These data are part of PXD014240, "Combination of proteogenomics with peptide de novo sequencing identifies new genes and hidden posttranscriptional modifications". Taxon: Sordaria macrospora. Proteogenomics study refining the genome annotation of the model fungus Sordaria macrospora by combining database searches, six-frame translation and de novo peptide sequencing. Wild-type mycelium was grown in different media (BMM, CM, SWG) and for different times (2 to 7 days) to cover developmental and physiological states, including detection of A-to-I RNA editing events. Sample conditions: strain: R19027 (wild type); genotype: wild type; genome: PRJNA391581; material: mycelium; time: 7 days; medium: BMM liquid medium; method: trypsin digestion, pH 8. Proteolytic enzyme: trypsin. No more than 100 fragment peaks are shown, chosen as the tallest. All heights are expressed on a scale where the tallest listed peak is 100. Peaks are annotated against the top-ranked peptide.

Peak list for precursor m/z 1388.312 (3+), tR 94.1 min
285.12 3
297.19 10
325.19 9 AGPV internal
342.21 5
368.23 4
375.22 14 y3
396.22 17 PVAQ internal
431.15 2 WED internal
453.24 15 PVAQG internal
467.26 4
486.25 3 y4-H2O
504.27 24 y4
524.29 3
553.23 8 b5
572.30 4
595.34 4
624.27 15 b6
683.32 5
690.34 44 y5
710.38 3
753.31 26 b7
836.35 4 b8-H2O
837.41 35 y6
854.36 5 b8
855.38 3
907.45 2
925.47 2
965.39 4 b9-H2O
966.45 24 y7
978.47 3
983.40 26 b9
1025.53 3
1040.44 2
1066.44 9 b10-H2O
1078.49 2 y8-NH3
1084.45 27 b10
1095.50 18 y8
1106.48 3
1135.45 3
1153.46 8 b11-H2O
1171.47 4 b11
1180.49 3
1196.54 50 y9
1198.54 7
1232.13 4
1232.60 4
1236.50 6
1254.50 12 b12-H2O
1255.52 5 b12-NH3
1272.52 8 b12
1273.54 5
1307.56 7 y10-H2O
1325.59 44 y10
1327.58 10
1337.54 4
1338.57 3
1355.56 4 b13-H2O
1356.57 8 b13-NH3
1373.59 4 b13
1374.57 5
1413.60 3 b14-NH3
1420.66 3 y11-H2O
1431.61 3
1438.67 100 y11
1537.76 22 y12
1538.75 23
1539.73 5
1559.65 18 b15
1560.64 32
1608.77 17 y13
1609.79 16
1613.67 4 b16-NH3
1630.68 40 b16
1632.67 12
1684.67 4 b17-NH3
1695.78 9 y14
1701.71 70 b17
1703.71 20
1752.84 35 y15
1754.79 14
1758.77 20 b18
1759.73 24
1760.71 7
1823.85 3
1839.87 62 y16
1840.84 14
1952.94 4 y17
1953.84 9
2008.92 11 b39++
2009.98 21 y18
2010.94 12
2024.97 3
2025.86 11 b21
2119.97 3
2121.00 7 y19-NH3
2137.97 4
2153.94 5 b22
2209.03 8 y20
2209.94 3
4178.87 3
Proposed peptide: DATQHAETETSTTGEAAGPVAQGLSGSAVLETEEFWEDLK
Estimated confidence: very strong
Monoisotopic mass: 4161.9138 Da
Cleavages seen: 32 of 39
Protein: Ubiquitin-like domain-containing protein (SMACR_02336, A0A8S8ZYD1)
Residues: 203-242
Protein's organism: Sordaria macrospora